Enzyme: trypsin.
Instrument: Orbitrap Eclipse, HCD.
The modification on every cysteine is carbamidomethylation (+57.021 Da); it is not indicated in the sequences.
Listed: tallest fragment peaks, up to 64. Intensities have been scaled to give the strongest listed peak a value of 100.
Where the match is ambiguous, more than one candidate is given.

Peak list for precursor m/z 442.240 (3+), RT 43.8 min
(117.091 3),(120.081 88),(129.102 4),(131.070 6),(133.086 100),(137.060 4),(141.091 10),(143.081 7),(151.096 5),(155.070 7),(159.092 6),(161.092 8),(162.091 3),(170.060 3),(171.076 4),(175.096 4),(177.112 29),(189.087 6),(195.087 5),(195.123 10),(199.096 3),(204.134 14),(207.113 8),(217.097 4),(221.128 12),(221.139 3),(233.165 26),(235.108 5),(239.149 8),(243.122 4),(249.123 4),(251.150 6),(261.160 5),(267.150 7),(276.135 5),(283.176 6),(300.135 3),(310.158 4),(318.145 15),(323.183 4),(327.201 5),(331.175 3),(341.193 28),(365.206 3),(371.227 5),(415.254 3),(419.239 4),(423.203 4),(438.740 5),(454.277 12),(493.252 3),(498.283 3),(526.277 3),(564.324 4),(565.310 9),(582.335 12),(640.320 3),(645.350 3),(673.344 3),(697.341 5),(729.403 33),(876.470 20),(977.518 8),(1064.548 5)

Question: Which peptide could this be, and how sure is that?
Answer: IFSTFFQLHGK
ID confidence: 99%

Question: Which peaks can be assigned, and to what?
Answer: 204.134 (y2), 341.193 (y3), 454.277 (y4), 582.335 (y5), 729.403 (y6), 365.206 (y6++), 876.470 (y7), 438.740 (y7++), 977.518 (y8), 1064.548 (y9), 261.160 (b2), 129.102 (y1-H2O), 323.183 (y3-H2O), 565.310 (y5-NH3), 233.165 (a2), 161.092 (internal-ST-CO), 171.076 (internal-ST-H2O), 189.087 (internal-ST), 195.087 (internal-HG), 207.113 (internal-FS-CO), 217.097 (internal-FS-H2O), 221.128 (internal-TF-CO), 235.108 (internal-FS), 249.123 (internal-TF), 251.150 (internal-LH), 276.135 (internal-FQ), 423.203 (internal-FFQ), 526.277 (internal-FQLH), 120.081 (imm(F))